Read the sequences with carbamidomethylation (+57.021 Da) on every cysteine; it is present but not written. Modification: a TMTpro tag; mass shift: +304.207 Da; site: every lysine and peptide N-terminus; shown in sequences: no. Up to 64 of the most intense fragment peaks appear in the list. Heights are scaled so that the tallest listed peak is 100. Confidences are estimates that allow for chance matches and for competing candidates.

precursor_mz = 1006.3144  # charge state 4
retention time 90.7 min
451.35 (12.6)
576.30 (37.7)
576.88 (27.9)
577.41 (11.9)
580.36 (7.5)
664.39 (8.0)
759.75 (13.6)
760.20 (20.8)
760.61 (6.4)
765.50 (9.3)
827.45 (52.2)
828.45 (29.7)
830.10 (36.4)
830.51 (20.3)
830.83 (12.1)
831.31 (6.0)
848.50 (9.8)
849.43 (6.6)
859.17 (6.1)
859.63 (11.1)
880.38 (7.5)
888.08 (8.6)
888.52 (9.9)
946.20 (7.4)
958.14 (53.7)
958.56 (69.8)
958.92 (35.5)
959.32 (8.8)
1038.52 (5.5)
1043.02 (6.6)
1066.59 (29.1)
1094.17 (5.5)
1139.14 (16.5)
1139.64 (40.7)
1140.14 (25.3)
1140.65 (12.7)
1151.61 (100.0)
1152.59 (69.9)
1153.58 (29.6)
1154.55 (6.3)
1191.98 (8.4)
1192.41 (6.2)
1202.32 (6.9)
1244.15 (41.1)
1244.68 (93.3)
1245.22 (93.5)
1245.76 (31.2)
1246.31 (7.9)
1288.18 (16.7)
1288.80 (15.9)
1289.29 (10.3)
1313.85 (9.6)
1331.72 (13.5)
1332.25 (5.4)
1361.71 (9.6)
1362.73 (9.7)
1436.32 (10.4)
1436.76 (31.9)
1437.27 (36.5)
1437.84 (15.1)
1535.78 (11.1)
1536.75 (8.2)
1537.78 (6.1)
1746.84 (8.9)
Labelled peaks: 451.35 -> y1 +K, 580.36 -> y2 +E, 765.50 -> y4 +GQ, 880.38 -> y5 +D, 1139.64 -> y16²⁺, 1244.68 -> y18²⁺ +PL, 830.10 -> y18³⁺, 1288.18 -> y19²⁺ +S, 859.17 -> y19³⁺, 1331.72 -> y20²⁺ +S, 888.08 -> y20³⁺, 958.14 -> y22³⁺ +PL, 664.39 -> b5, 827.45 -> b6 +Y, 1038.52 -> b8 +PN, 1361.71 -> b11 +IPL, 1535.78 -> b13 +SS, 1362.73 -> b22²⁺, 576.30 -> y8²⁺ or b9²⁺, 1151.61 -> y8 or b9, 1436.32 -> y22²⁺ or b23²⁺, 828.45 -> b6 M+1, 1536.75 -> b13 M+1
Candidate peptides: {"SSGGAYPNIPLSSPLPGVPKPVFATVDGQEK": "strong"}
Cleavages seen: 13 of 30
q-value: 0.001
Protein match: Mitochondrial-processing peptidase subunit alpha (PMPCA, Q10713)
Residues: 34-64
Precursor neutral mass: 4021.228 Da

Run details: This sample is of Homo sapiens origin. The study examines changes in RNA-binding proteins in malignant pleural mesothelioma using orthogonal organic phase separation (OOPS). Interfaces (RNA-bound proteins) and inputs (total proteome) of three patient-derived mesothelioma cell lines and healthy primary control cells grown under standard conditions were TMT-multiplexed and analysed, with each deposited result covering all cell lines. Experimental condition: material: cultured cells; mixed conditions: mesothelioma patient-derived cell lines 7T, 8T, 13T and healthy primary control cells. enzyme=trypsin. The mass spectrometer used was Orbitrap Fusion Lumos, with CID as the fragmentation method. MS2 resolution: low (0.5 m/z tolerance).